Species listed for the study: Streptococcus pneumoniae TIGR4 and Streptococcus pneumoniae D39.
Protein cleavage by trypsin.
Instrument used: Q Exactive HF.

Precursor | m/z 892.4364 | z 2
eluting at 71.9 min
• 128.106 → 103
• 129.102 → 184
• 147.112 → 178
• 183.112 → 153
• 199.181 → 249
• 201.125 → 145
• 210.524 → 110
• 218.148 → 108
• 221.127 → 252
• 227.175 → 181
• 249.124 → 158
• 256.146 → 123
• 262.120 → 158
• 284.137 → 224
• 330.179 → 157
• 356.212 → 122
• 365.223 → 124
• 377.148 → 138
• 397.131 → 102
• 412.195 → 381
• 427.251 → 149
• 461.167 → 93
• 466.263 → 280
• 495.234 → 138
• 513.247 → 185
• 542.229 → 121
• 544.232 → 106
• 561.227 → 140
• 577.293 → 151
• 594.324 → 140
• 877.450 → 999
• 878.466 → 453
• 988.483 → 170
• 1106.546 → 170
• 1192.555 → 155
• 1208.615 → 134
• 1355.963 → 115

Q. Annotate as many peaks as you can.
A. 877.450 y7 | 412.195 QPW internal | 466.263 y4 | 513.247 TQPW internal | 129.102 y1-H2O | 147.112 y1 | 1106.546 y9 | 988.483 y8-NH3 | 330.179 b3-H2O | 183.112 b2-H2O | 577.293 y5-NH3 | 201.125 b2 | 594.324 y5 | 365.223 y3 | 218.148 y2

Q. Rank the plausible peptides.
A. VTFNDTTQPWQTFAK, 0.99